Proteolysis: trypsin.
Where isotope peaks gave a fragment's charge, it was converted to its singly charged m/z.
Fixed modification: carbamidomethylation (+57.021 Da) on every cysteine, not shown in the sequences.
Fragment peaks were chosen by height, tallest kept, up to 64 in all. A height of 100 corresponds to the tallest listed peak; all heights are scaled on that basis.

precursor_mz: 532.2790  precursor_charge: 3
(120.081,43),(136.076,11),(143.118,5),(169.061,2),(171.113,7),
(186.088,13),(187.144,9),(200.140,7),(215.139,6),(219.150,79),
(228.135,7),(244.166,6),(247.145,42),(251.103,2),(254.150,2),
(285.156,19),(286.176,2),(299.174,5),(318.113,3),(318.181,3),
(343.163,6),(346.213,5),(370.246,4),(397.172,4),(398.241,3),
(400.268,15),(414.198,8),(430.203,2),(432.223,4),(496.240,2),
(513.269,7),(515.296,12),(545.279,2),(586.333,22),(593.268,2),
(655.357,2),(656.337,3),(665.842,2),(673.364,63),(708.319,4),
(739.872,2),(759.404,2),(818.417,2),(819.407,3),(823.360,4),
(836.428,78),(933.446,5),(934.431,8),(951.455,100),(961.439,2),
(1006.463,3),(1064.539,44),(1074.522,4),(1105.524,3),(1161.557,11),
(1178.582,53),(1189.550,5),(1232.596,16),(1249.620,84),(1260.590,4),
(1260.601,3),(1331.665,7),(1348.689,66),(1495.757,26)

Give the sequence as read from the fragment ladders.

Precursor m/z = 532.2790, charge = 3+, neutral mass = 1593.815 Da.

y ions, from the C-terminus, starting at water plus a proton (19.018):
y2 244.166: +225.148 = a gap (could be K + P, in either order)
y3 400.268: +156.102 = R
y4 515.296: +115.028 = D
y5 586.333: +71.037 = A
y6 673.364: +87.031 = S
y7 836.428: +163.064 = Y
y8 951.455: +115.027 = D
y9 1064.539: +113.084 = L/I
y10 1178.582: +114.043 = N
y11 1249.620: +71.038 = A
y12 1348.689: +99.069 = V
y13 1495.757: +147.068 = F
How far from the last y ion to MH+? 99.07 = V

b ladder from the N-terminus, baseline proton = 1.007:
b2 247.145: +246.138 = a gap (could be F + V, in either order)
b3 346.213: +99.068 = V
b ion 759.404: +413.191 = a stretch that the mass alone does not identify

The steps fix VFVANLDYSADR<gap 225.148>, where a mass stands for residues that they leave open. Any L could be I.

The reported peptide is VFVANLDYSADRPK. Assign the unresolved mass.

PK weighs 225.148, for the gap of 225.148.
Total: 1593.815 Da calculated, 1593.815 Da from the precursor.

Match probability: 0.99
Peak assignments: 951.455 is y(8)+, 1249.620 is y(11)+, 219.150 is a(2)+, 836.428 is y(7)+, 1348.689 is y(12)+, 673.364 is y(6)+, 1178.582 is y(10)+, 1064.539 is y(9)+, 120.081 is F immonium, 247.145 is b(2)+, 1495.757 is y(13)+, 586.333 is y(5)+, 285.156 is y(5)-NH3++, 1232.596 is y(11)-NH3+, 400.268 is y(3)+, 186.088 is internal-AN, 515.296 is y(4)+, 136.076 is Y immonium, 1161.557 is y(10)-NH3+, 414.198 is internal-ANLD, 934.431 is y(8)-NH3+, 200.140 is internal-NL-CO, 1331.665 is y(12)-NH3+, 171.113 is internal-VA, 228.135 is internal-NL, 343.163 is internal-NLD, 244.166 is y(2)+, 299.174 is internal-ANL, 143.118 is internal-VA-CO, 346.213 is b(3)+, 933.446 is y(8)-H2O+, 432.223 is internal-FVAN, 398.241 is internal-VANL, 318.181 is internal-FVA, 656.337 is y(6)-NH3+, 819.407 is y(7)-NH3+, 818.417 is y(7)-H2O+, 759.404 is b(7)+, 430.203 is internal-SADR, 251.103 is internal-YS, 655.357 is y(6)-H2O+, 665.842 is y(12)-H2O++, 739.872 is y(13)-NH3++